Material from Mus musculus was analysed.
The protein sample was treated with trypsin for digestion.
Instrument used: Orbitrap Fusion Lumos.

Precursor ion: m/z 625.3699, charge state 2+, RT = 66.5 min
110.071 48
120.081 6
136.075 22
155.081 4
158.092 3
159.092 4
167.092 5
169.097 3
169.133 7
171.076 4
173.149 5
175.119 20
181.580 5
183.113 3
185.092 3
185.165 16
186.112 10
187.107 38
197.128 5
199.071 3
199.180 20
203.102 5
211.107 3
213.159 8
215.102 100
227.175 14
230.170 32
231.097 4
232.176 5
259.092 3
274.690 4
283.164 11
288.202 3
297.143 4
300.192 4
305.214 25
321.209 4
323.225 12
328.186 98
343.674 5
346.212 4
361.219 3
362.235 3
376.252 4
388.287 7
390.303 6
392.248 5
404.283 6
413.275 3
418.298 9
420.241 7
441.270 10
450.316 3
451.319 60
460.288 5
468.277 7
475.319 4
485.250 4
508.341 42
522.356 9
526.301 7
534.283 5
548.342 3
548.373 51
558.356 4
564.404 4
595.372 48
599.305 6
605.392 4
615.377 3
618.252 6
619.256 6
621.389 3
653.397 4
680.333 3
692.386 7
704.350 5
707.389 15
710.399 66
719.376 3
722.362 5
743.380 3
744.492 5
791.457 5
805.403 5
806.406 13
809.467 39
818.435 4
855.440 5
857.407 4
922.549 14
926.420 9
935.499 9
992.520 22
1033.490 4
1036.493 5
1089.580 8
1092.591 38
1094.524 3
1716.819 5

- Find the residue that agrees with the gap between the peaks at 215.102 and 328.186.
  Observed difference: 113.084. Matching residue: leucine or isoleucine (L/I). Residue mass: 113.084.

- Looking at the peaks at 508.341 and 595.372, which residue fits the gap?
  The peaks are 87.031 apart, matching serine (S) with residue mass 87.032.

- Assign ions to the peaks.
  185.165: internal-VI-CO, 187.107: a2, 199.180: internal-II-CO, 213.159: internal-VI, 215.102: b2, 227.175: internal-II, 300.192: a3, 305.214: tag ion, 328.186: b3, 413.275: a4, 441.270: b4, 451.319: y1, 508.341: y2, 595.372: y3, 692.386: y4-H2O, 710.399: y4, 791.457: y5-H2O, 809.467: y5, 922.549: y6

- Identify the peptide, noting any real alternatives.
  DVIIVDSGK[TMTpro]
Match probability: 99%

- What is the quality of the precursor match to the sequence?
  +0.2 ppm, based on a calculated m/z of 625.3698.

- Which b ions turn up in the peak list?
  b2, b3 and b4.

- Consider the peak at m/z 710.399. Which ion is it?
  The signal at m/z 710.399 is annotated y4: the last 4 residues (DSGK), charge 1+.

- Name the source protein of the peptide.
  Peptidyl-prolyl cis-trans isomerase B (Ppib, P24369), residues 196 to 204.